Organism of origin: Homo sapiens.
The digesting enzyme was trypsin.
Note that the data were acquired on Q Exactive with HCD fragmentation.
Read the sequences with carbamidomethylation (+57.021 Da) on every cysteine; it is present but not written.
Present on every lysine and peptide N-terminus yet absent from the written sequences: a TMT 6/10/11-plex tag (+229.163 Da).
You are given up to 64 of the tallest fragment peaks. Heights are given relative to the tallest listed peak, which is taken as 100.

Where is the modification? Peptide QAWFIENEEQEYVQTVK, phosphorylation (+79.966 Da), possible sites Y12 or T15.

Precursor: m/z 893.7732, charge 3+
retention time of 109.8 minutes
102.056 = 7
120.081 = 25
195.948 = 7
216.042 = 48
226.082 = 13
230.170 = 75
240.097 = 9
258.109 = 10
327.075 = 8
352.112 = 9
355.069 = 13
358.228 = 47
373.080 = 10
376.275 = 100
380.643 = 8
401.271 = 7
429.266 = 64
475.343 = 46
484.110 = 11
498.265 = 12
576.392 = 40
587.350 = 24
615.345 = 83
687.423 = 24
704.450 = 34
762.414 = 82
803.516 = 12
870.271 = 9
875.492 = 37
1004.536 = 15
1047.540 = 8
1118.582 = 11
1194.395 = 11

Ion evidence (y3 at 576.392, y4 at 704.450 and y5 at 803.516) fits Y12, not T15. The modification is on Y12: QAWFIENEEQEY[Phospho]VQTVK.

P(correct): 0.99
Marked peaks: 376.275 -> y1 +K; 475.343 -> y2 +V; 576.392 -> y3 +T; 704.450 -> y4 +Q; 803.516 -> y5 +V; 358.228 -> b1 +Q; 429.266 -> b2 +A; 615.345 -> b3 +W; 762.414 -> b4 +F; 875.492 -> b5 +I; 1004.536 -> b6 +E; 1118.582 -> b7 +N; 687.423 -> y4-NH3; 401.271 -> a2; 587.350 -> a3; 240.097 -> int(EQ-H2O); 258.109 -> int(EQ); 355.069 -> int(EY[Phospho]-H2O); 373.080 -> int(EY[Phospho]); 102.056 -> immonium E; 120.081 -> immonium F; 216.042 -> immonium Y(ph); 230.170 -> intact tag